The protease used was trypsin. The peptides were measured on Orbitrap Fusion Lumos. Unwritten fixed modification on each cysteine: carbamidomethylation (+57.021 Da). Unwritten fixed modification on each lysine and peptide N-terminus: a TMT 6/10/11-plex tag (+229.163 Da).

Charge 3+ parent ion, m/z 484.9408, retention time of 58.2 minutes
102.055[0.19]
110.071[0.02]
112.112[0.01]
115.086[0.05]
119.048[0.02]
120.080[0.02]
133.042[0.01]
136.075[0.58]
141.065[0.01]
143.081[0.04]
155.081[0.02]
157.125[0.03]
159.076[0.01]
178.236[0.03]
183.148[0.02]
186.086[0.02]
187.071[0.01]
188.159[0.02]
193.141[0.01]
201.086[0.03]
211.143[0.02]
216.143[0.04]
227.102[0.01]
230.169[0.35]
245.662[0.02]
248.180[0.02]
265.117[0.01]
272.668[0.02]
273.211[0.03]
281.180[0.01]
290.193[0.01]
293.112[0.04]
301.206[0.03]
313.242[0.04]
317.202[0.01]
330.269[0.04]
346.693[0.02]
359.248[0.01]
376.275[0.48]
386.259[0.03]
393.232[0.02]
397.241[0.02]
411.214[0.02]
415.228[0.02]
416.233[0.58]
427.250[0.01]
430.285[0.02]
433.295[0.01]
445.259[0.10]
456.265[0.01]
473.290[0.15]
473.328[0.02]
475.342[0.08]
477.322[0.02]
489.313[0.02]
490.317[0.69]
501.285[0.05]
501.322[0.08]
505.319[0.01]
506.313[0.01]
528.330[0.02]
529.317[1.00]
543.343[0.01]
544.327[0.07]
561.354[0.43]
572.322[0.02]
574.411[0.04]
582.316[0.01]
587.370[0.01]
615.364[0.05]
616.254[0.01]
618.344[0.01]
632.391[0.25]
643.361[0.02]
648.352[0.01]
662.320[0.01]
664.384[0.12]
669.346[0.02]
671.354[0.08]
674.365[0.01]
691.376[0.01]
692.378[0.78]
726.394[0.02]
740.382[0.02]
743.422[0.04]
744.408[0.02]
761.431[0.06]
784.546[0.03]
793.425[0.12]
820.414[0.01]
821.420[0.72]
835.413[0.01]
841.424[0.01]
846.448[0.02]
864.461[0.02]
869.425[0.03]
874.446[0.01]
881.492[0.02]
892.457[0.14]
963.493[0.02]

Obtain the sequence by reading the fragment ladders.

The precursor has m/z 484.9408 and charge 3+, which gives a neutral mass of 1451.801 Da.

y ions read from the C-terminal end; the starting point is water plus a proton (19.018):
y1 376.275: +357.257 = K(+229.16)
y2 490.317: +114.042 = N
y3 561.354: +71.037 = A
y4 632.391: +71.037 = A
y5 761.431: +129.040 = E
From the final y ion to the full peptide (MH+): 691.38 = a stretch that the mass alone does not identify

Series: b; read from: N-terminus; start: a proton (1.007):
b1 301.206: +300.199 = A with the terminal +229.16
b2 416.233: +115.027 = D
b3 529.317: +113.084 = L/I
b4 692.378: +163.061 = Y
b5 821.420: +129.042 = E
b6 892.457: +71.037 = A
b7 963.493: +71.036 = A
What remains between the final b ion and the whole peptide (MH+, less water)? 471.30 = a gap that may be K(+229.16) + N (this step gives no order)

Peptide matched to the spectrum: ADLYEAANK, computed mass 1451.803 Da. The mass differences alone cannot distinguish L from I.

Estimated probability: 99%
Fragment ions:
* 102.055 = Imm-E
* 115.086 = internal-AA-28
* 136.075 = Imm-Y
* 143.081 = internal-AA
* 186.086 = internal-AN
* 201.086 = internal-EA
* 230.169 = cleaved tag
* 245.662 = y2^2+
* 265.117 = internal-YE-28
* 272.668 = y3-17^2+
* 273.211 = a1
* 281.180 = y3^2+
* 293.112 = internal-YE
* 301.206 = b1
* 359.248 = y1-17
* 376.275 = y1
* 416.233 = b2
* 473.290 = y2-17
* 490.317 = y2
* 501.322 = a3
* 529.317 = b3
* 543.343 = y3-18
* 544.327 = y3-17
* 561.354 = y3
* 615.364 = y4-17
* 632.391 = y4
* 664.384 = a4
* 674.365 = b4-18
* 692.378 = b4
* 743.422 = y5-18
* 744.408 = y5-17
* 761.431 = y5
* 793.425 = a5
* 821.420 = b5
* 864.461 = a6
* 874.446 = b6-18
* 892.457 = b6
* 963.493 = b7